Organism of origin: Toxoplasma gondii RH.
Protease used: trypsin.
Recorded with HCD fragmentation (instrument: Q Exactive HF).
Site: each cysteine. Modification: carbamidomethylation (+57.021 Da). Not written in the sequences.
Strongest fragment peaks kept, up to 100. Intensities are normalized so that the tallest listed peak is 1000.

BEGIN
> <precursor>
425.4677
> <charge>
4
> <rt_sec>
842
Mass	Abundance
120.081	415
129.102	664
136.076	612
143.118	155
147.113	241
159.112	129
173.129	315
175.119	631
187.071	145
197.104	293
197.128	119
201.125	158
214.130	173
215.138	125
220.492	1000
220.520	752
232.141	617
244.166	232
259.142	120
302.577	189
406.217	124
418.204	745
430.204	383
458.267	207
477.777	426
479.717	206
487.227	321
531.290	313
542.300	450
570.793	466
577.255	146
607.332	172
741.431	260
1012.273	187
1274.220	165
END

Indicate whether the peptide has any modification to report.
Yes, it bears deamidation on N4.

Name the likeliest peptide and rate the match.
GRTN(+0.98)GEEGRPLLGEGR
Certainty: firm
Could also be: none in contention

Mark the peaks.
418.20 (y4); 175.12 (y1); 232.14 (y2); 542.30 (y10^2); 477.78 (y9^2); 430.20 (b4); 487.23 (b5); 531.29 (y5); 197.10 (b2-NH3); 741.43 (y7); 479.72 (b9^2); 214.13 (b2); 187.07 (internal GE)

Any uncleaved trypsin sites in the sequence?
Uncut after R2; total 1.

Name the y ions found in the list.
y1, y2, y4, y5, y7, y9 and y10.

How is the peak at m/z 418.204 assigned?
m/z 418.204 is identified as y4, representing the last 4 residues (GEGR), charge 1+.